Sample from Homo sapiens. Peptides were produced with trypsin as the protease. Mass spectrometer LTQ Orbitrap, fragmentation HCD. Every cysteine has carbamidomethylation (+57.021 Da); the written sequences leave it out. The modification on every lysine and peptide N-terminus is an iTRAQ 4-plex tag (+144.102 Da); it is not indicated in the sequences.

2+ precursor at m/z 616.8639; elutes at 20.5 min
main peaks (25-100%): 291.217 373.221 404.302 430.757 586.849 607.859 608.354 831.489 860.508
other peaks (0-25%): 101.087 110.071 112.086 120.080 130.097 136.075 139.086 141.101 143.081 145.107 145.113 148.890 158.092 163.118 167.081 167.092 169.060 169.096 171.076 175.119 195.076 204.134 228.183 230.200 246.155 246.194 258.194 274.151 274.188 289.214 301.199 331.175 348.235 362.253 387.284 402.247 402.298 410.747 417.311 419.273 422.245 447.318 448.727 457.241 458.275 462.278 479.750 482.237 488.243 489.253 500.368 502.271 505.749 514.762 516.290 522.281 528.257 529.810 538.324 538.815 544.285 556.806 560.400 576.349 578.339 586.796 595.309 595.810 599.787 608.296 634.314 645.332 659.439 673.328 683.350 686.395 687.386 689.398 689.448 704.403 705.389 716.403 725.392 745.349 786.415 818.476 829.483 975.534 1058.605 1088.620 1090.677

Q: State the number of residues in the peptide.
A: The peptide has 8 residues.

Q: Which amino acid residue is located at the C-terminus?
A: Arginine, written R.

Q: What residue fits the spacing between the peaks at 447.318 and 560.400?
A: For a gap of 113.082, the match is leucine or isoleucine (L/I), with residue mass 113.084.

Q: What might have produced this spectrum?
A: LDGNEIKR (confidence 0.99)

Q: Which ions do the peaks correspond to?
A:
imm(R-NH3)	112.086
y1-NH3	158.092
y1	175.119
a1	230.200
b1	258.194
b2	373.221
y5^2+	402.247
y6-NH3^2+	422.245
y6^2+	430.757
y2	447.318
a4	516.290
b7^2+	529.810
b4	544.285
y3	560.400
prec-H2O^2+	607.859
prec-NH3^2+	608.354
a5	645.332
b5	673.328
y4	689.448
b6	786.415
y6	860.508
y7	975.534
b7	1058.605

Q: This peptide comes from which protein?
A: Fibromodulin (FMOD, Q06828), residues 350 to 357.